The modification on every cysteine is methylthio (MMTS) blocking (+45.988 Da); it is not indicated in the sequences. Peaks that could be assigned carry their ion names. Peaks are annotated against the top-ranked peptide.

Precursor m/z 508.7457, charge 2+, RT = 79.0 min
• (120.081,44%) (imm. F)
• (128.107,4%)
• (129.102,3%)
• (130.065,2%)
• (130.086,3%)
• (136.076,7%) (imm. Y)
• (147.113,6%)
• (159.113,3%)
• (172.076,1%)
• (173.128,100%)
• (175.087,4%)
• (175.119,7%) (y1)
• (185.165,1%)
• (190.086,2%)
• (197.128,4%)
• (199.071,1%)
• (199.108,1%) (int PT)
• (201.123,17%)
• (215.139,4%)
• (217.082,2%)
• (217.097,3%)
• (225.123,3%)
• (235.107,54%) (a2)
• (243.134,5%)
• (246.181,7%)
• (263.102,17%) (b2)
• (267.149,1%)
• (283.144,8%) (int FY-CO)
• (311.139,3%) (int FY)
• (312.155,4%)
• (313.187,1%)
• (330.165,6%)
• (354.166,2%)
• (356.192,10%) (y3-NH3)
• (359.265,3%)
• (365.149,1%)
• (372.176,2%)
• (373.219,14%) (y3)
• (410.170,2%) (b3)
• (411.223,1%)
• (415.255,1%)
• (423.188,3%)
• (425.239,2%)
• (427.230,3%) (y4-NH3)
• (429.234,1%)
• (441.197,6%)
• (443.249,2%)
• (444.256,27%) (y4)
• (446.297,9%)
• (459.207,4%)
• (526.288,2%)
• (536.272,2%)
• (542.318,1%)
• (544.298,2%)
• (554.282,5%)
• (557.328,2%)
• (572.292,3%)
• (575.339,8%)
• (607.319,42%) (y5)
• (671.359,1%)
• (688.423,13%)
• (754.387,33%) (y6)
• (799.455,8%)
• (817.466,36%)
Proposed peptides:
  DFFYAPTR, probability 0.98
Mods: none
Theoretical neutral mass: 1015.4763 Da
Share of listed intensity explained: 47%
Observed mass: 1015.477 Da
Order not shown by the fragments: D1-F2, P6-T7

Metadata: This sample is of Marchantia polymorpha origin. The protein sample was treated with trypsin for digestion. How were the spectra acquired? On Orbitrap Exploris 480, using HCD.